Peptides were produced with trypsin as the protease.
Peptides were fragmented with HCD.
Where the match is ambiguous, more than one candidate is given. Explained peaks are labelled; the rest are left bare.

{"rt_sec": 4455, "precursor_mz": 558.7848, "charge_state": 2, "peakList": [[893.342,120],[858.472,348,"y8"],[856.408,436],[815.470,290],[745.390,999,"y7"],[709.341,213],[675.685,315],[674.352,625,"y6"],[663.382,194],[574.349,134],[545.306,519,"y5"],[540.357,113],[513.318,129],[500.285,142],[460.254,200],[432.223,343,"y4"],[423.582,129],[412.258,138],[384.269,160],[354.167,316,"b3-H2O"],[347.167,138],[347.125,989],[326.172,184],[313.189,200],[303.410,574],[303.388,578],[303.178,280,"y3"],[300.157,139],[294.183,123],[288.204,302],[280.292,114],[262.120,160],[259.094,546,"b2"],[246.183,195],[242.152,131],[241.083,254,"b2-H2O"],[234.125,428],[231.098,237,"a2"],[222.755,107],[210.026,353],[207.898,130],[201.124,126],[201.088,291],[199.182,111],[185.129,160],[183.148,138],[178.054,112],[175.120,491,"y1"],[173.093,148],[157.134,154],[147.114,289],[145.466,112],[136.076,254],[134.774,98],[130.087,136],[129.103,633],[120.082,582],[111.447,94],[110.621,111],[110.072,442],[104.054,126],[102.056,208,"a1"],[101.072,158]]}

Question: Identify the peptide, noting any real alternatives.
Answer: EEIAEIEAGR (confidence 0.99)